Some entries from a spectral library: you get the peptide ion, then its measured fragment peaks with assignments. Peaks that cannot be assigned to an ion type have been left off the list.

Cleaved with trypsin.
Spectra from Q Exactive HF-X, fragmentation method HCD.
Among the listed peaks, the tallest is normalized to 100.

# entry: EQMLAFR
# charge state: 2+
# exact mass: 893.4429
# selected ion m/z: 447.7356
102.057 15.75% = a1
104.055 34.52% = imm M
120.083 10.03% = imm F
157.136 3.74% = LA-CO internal
158.095 5.29% = y1-NH3
175.122 38.43% = y1
185.131 3.21% = LA internal
191.121 3.22% = AF-CO internal
217.140 10.81% = ML-CO internal
219.115 3.19% = AF internal
240.101 60.01% = b2-H2O
241.082 6.25% = b2-NH3
245.135 5.86% = ML internal
258.112 16.39% = b2
305.165 10.86% = y2-NH3
316.174 3.46% = MLA internal
322.192 36.40% = y2
371.143 31.86% = b3-H2O
376.203 5.85% = y3-NH3
393.230 100.00% = y3
506.316 69.78% = y4
637.358 87.16% = y5
748.391 9.17% = y6-NH3
Estimated probability: 0.99

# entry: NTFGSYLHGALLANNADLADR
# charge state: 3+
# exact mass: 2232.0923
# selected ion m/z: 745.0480
110.073 16.59% = imm H
120.083 58.79% = imm F
129.068 12.10% = GA internal
136.078 10.70% = imm Y
175.121 47.73% = y1
186.090 8.26% = AN internal
188.106 100.00% = a2
198.090 21.07% = b2-H2O
199.184 15.73% = LL-CO internal
216.101 89.11% = b2
227.178 14.60% = LL internal
290.150 9.01% = y2
345.160 19.53% = b3-H2O
361.187 18.99% = y3
363.170 12.93% = b3
474.274 52.00% = y4
515.747 12.77% = b10-H2O(2+)
572.288 13.40% = b11-H2O(2+)
572.787 14.62% = b11-NH3(2+)
589.303 56.05% = y5
660.340 43.80% = y6
725.883 30.83% = y14(2+)
774.385 33.47% = y7
871.406 12.41% = y8-NH3
888.431 63.87% = y8
907.469 8.53% = y17(2+)
927.478 15.75% = y18-NH3(2+)
935.987 37.74% = y18(2+)
942.437 13.71% = y9-NH3
959.467 70.41% = y9
1001.008 20.59% = y19-NH3(2+)
1009.522 64.40% = y19(2+)
1048.502 15.26% = b10
1072.549 34.52% = y10
1144.557 9.10% = b11-NH3
1161.586 25.27% = b11
1185.637 17.14% = y11
1256.675 11.41% = y12
1313.700 37.60% = y13
1450.759 12.74% = y14
Estimated probability: 0.99

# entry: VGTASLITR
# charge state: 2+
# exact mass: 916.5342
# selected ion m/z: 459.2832
129.104 71.20% = a2
157.099 30.17% = b2
175.122 16.00% = y1
240.137 15.74% = b3-H2O
276.171 13.67% = y2
372.234 78.14% = y3-NH3
400.741 76.16% = y8-H2O(2+)
450.273 13.84% = parent-H2O(2+)
589.375 100.00% = y5
660.413 50.36% = y6
761.459 33.85% = y7
Estimated probability: 0.99

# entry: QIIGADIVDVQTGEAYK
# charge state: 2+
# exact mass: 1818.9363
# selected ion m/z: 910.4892
101.073 6.04% = a1
129.068 8.28% = GA internal
129.104 3.57% = y1-H2O
147.115 8.73% = y1
171.115 3.95% = IG internal
214.158 100.00% = a2
224.143 21.30% = b2-H2O
225.127 7.14% = b2-NH3
228.138 6.60% = VQ internal
242.153 76.32% = b2
244.096 7.84% = GAD internal
310.180 9.61% = y2
329.186 6.12% = VQT internal
337.228 15.14% = b3-H2O
338.211 22.75% = b3-NH3
355.239 20.03% = b3
357.182 42.04% = IGAD internal
381.218 12.55% = y3
394.252 4.73% = b4-H2O
395.235 28.08% = b4-NH3
412.263 4.86% = b4
465.289 4.42% = b5-H2O
466.273 12.41% = b5-NH3
483.301 5.34% = b5
510.260 3.97% = y4
567.285 15.15% = y5
580.317 13.22% = b6-H2O
581.303 20.94% = b6-NH3
598.328 9.88% = b6
668.335 21.75% = y6
693.407 4.05% = b7-H2O
694.393 6.14% = b7-NH3
711.418 4.57% = b7
778.380 3.88% = y7-H2O
779.372 8.61% = y7-NH3
796.394 20.63% = y7
895.465 23.60% = y8
901.484 33.45% = parent-H2O(2+)
907.501 3.85% = b9-H2O
1010.492 48.10% = y9
1109.563 51.71% = y10
1222.649 18.97% = y11
1337.680 26.88% = y12
1408.717 8.19% = y13
1465.739 38.18% = y14
1578.827 25.85% = y15
Estimated probability: 0.99

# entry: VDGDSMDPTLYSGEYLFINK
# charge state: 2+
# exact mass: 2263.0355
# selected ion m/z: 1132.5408
120.083 8.86% = imm F
129.104 16.50% = y1-H2O
130.088 8.67% = y1-NH3
136.078 13.06% = imm Y
147.115 12.41% = y1
187.111 7.56% = a2
215.107 13.85% = b2
244.133 10.14% = a3
260.091 10.63% = GDS internal
261.159 61.87% = y2
288.087 11.58% = DGD internal
312.196 7.55% = PTL internal
334.112 14.38% = DSM internal
374.246 36.62% = y3
375.120 14.82% = DGDS internal
387.156 25.76% = b4
456.177 16.58% = b5-H2O
474.190 13.79% = b5
521.315 49.49% = y4
605.229 11.95% = b6
634.403 18.46% = y5
702.250 16.08% = b7-H2O
720.259 51.76% = b7
772.914 11.91% = y13(2+)
797.469 16.20% = y6
983.533 24.26% = y8
1031.457 13.00% = b10
1070.566 56.59% = y9
1194.508 8.92% = b11
1233.633 72.36% = y10
1346.710 17.57% = y11
1447.755 9.39% = y12
1544.822 100.00% = y13
1659.846 25.61% = y14
Estimated probability: 0.99